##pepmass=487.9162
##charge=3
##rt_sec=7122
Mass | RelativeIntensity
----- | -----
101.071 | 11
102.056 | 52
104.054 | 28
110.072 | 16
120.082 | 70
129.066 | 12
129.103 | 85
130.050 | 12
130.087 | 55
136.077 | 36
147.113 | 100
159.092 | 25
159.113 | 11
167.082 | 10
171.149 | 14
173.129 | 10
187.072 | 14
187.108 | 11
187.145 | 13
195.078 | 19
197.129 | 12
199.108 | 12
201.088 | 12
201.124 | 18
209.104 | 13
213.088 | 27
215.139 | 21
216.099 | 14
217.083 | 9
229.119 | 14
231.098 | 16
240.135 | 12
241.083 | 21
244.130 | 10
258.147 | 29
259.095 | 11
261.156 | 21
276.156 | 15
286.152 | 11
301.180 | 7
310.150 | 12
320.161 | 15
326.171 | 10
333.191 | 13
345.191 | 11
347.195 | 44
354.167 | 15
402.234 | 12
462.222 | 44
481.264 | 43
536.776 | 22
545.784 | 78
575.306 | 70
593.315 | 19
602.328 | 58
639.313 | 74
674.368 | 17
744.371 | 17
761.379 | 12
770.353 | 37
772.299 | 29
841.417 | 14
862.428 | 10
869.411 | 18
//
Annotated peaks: 147.113 is y1 | 276.156 is y2 | 347.195 is y3 | 462.222 is y4 | 575.306 is y5 | 674.368 is y6 | 481.264 is y8^2 | 545.784 is y9^2 | 602.328 is y10^2 | 259.095 is b2 | 129.103 is y1-H2O | 130.087 is y1-NH3 | 258.147 is y2-H2O | 536.776 is y9-H2O^2 | 593.315 is y10-H2O^2 | 241.083 is b2-H2O | 354.167 is b3-H2O | 639.313 is b5-H2O | 320.161 is b5-H2O^2 | 770.353 is b6-H2O | 869.411 is b7-H2O | 102.056 is a1 | 231.098 is a2 | 187.072 is internal DA | 201.088 is internal AE | 201.124 is internal LD-CO | 229.119 is internal LD | 286.152 is internal ER | 104.054 is imm M
Rank 1: EEIERMVLDAEK
Match confidence: 0.99
Other contenders: n/a
Monoisotopic mass: 1460.7181 Da
Mass error: +5.9 ppm
Share of listed intensity explained: 64%
Cleavages seen: 9 of 11
Neutral mass: 1460.727 Da
Stretches of unproven order: R5-M6

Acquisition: Sample from Homo sapiens. Recorded for this sample: material: colorectal tissue, microdissected cells (FFPE); clinical group: adenoma. Cleavage enzyme: trypsin. Fragmentation by HCD.